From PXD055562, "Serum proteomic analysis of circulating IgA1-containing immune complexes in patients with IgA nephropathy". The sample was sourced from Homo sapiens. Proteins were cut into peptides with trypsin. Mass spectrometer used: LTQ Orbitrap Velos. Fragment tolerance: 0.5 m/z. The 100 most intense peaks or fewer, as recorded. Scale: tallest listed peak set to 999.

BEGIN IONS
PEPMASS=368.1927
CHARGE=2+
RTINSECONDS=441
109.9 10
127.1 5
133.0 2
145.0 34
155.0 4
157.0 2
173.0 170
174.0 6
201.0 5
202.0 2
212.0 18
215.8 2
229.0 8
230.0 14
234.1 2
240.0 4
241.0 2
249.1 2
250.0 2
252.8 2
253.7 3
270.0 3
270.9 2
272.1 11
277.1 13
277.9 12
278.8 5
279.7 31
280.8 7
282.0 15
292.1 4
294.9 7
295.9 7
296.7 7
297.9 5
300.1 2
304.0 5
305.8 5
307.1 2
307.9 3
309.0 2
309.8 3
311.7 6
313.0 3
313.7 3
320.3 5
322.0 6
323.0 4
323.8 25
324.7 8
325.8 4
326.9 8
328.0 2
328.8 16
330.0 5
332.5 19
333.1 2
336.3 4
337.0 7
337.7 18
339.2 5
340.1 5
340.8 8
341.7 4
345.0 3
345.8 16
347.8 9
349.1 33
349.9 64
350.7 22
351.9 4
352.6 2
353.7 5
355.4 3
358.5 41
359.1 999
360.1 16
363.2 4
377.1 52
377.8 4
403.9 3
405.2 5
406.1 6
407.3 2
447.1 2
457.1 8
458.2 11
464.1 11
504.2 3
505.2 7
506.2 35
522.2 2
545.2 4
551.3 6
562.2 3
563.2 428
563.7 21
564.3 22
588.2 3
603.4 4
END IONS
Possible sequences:
- ATGFSPR (confidence 0.99)
PTMs: none | Elemental formula: C32H50N10O10 | Calculated mass: 734.3711 Da | Precursor mass error: -0.4 ppm | Share of listed intensity explained: 30% | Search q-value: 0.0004 | Termini: one end was not made by the enzyme | Order not shown by the fragments: A1-T2, S5-R7
Annotated peaks:
- 506.2: y4
- 563.2: y5 +G
- 173.0: b2 +AT
- 377.1: b4 +GF
- 145.0: a2
- 349.1: a4